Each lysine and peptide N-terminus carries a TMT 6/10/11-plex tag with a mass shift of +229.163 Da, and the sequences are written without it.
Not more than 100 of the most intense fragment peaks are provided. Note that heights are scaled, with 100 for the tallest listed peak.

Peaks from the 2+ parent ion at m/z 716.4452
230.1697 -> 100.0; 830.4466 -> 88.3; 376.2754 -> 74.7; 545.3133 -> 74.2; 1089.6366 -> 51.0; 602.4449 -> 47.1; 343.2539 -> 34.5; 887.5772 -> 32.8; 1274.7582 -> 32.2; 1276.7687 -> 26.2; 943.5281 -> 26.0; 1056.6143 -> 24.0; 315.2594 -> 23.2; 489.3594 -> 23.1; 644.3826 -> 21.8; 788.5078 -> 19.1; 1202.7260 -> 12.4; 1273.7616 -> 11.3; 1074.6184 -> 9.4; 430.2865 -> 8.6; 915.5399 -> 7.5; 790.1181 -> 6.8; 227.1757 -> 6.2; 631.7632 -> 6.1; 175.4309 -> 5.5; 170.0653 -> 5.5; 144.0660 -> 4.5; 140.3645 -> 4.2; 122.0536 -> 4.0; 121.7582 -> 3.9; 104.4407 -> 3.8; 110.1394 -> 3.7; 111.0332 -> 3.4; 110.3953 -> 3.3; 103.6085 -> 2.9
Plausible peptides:
* ISDVADLLK (prob. 0.99)
Formula: C59[13C]8H116N12[15N]2O19
Error: +0.6 ppm
Matched intensity: 82%
Bond coverage: 7 of 8
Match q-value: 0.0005
Taxon: Canis lupus
Order not fixed by the main ion series: A5-D6
Fragment ions: 227.1757 LL internal, 230.1697 tag ion, 315.2594 a1, 343.2539 b1, 376.2754 y1, 430.2865 b2, 489.3594 y2, 545.3133 b3, 602.4449 y3, 644.3826 b4, 788.5078 y5, 830.4466 b6, 887.5772 y6, 915.5399 a7, 943.5281 b7, 1056.6143 b8, 1089.6366 y8

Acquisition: The sample is from Canis lupus familiaris. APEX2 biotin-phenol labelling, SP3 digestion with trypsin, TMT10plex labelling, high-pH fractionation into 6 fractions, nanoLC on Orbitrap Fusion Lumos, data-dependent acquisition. Sample details: strain: MDCK-II. The proteins underwent trypsin digestion. Run on Orbitrap Fusion Lumos.